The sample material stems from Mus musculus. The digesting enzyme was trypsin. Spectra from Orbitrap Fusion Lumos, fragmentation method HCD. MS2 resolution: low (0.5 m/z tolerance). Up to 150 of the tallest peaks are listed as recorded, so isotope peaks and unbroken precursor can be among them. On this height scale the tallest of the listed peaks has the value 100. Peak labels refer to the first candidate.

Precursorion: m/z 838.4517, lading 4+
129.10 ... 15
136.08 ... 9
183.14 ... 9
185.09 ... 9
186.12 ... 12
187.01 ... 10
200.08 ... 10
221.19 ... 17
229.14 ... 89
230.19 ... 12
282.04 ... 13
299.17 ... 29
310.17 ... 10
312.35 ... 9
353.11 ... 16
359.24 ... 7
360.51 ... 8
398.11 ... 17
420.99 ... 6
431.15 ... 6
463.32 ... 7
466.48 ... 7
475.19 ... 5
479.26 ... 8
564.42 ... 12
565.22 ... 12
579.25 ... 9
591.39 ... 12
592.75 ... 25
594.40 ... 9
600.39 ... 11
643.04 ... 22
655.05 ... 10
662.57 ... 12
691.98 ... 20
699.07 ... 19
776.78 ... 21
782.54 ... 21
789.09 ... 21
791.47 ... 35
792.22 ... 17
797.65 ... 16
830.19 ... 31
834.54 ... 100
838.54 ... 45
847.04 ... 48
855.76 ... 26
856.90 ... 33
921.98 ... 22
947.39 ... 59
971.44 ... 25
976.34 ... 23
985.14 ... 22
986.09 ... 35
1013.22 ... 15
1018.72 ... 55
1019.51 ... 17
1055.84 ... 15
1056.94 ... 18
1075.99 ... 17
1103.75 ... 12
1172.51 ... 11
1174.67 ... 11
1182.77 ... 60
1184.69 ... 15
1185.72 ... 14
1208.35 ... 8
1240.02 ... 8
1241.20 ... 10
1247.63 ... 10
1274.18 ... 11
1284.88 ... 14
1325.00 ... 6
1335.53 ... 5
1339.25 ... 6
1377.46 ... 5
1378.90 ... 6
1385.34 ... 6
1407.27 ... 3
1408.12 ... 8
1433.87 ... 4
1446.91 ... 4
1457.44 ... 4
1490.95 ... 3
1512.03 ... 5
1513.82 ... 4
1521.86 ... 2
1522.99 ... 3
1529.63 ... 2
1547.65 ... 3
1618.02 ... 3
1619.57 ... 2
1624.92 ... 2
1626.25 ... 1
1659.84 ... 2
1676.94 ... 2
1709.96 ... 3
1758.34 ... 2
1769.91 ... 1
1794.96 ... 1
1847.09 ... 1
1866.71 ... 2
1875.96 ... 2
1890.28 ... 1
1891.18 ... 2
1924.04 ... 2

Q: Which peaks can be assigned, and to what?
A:
475.19: y4
360.51: y6^2+
479.26: y8^2+
564.42: y10^2+
1184.69: y11
592.75: y11^2+
699.07: y13^2+
791.47: y15^2+
1709.96: y16
855.76: y16^2+
976.34: y18^2+
186.12: b2
299.17: b3
398.11: b4
1172.51: b11
1769.91: b16
1378.90: y13-H2O
282.04: b3-NH3
971.44: b9-NH3
1624.92: b15-NH3
1103.75: b21-H2O^2+
782.54: y15-H2O^2+ or y22-H2O^3+
136.08: immonium Y

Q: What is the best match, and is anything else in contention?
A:
- QGLVDYAKLPSLDQLQGQLVGGLTHLMAQTR (0.99)